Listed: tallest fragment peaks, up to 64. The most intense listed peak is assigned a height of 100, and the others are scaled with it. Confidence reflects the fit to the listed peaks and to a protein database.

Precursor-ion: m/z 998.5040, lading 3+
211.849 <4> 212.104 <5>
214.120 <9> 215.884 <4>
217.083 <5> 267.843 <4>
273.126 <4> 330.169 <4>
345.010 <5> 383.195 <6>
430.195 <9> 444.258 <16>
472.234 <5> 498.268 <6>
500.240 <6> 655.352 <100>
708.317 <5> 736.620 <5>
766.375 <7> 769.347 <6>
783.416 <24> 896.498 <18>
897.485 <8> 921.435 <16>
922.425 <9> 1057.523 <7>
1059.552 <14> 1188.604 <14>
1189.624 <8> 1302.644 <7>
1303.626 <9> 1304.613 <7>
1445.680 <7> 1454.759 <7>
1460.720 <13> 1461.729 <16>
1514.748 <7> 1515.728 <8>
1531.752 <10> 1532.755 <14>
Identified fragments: [(444.258, "y4"), (655.352, "y6"), (783.416, "y7"), (896.498, "y8"), (1059.552, "y9"), (1188.604, "y10"), (1302.644, "y11"), (1460.720, "y13"), (1531.752, "y14"), (766.375, "y14 2+"), (214.120, "b2"), (430.195, "b4"), (921.435, "b8"), (212.104, "int PN"), (217.083, "int DT"), (330.169, "int ITD"), (1461.729, "y13 isotope"), (1532.755, "y14 isotope")]
First choice: NVDTTYNLITDLVAGTNEYLQPNPATR
How sure: 90%
Close rivals: none in contention
Mass error: +4.1 ppm
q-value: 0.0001

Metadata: The protein sample was treated with trypsin for digestion. Peptides were fragmented with HCD.